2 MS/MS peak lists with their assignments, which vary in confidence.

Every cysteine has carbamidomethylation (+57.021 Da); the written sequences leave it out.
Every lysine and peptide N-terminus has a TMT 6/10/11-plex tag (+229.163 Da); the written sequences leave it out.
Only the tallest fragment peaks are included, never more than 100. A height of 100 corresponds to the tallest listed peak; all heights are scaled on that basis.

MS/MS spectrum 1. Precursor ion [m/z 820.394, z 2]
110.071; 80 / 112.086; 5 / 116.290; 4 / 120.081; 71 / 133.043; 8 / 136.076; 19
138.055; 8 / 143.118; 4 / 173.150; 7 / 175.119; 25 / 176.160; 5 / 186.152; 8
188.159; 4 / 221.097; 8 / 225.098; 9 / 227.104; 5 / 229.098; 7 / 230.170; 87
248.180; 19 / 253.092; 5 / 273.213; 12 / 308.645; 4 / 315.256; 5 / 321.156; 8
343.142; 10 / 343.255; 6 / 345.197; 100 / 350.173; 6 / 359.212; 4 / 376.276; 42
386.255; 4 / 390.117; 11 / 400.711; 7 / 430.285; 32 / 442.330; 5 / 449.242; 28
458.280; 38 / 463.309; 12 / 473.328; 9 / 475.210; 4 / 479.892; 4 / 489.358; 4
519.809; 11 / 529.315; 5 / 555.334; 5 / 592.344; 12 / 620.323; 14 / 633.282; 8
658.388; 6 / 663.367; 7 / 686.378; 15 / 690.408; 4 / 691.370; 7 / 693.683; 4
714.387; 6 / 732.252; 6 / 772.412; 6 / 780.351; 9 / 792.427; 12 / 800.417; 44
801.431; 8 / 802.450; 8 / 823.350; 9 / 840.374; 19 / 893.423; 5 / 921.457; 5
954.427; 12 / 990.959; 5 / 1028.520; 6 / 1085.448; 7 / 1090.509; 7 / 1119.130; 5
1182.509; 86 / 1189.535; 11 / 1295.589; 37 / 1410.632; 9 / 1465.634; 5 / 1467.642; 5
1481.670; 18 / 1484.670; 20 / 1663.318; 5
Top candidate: unknown

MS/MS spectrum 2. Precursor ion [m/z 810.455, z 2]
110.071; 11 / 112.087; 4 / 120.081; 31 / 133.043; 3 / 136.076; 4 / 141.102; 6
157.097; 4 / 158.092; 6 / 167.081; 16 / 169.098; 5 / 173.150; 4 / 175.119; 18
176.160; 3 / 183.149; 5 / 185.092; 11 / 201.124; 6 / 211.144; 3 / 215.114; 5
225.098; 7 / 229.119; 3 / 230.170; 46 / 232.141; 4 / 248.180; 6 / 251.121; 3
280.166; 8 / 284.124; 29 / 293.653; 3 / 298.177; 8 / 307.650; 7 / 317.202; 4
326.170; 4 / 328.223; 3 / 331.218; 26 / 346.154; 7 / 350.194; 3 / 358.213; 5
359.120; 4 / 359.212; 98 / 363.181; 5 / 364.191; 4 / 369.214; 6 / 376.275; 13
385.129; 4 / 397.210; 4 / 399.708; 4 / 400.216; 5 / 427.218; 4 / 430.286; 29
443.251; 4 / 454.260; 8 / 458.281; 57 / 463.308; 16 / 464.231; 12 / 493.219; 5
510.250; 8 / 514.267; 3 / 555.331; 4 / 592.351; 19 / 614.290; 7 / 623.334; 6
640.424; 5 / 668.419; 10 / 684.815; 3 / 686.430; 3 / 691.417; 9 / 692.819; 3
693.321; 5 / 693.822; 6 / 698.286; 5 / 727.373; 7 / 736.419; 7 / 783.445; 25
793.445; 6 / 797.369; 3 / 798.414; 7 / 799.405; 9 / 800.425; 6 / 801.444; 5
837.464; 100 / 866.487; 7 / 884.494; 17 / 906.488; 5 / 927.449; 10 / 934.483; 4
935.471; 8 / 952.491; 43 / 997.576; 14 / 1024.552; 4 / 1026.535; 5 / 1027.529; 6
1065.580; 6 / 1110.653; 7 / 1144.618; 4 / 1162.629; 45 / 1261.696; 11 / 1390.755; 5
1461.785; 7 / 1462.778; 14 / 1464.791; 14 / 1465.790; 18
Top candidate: EVPLN(deam)TIIFMGR
Conf.: 0.99
What each peak is: 112.087 -> imm R-NH3; 120.081 -> imm F; 158.092 -> y1-NH3; 175.119 -> y1; 183.149 -> int. PL-CO; 201.124 -> int. LN(deam)-CO; 211.144 -> int. PL; 215.114 -> y2-NH3; 229.119 -> int. LN(deam); 230.170 -> intact tag; 232.141 -> y2; 326.170 -> int. PLN(deam); 328.223 -> int. TII; 331.218 -> a1; 346.154 -> y3-NH3; 359.212 -> b1; 363.181 -> y3; 427.218 -> int. PLN(deam)T; 430.286 -> a2; 443.251 -> int. LN(deam)TI; 458.281 -> b2; 493.219 -> y4-NH3; 510.250 -> y4; 555.331 -> b3; 623.334 -> y5; 640.424 -> a4; 668.419 -> b4; 736.419 -> y6; 783.445 -> b5; 801.444 -> p-H2O²⁺; 837.464 -> y7; 866.487 -> b6-H2O; 884.494 -> b6; 934.483 -> y8-H2O; 935.471 -> y8-NH3; 952.491 -> y8; 997.576 -> b7; 1065.580 -> y9; 1110.653 -> b8; 1144.618 -> y10-H2O; 1162.629 -> y10; 1261.696 -> y11

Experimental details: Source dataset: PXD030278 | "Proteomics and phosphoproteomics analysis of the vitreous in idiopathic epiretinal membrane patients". The sample analysed here came from Homo sapiens. Recorded for this sample: material: vitreous humor. Proteins were subjected to digestion with trypsin. The measurements used Orbitrap Exploris 480 as the mass spectrometer and HCD for fragmentation.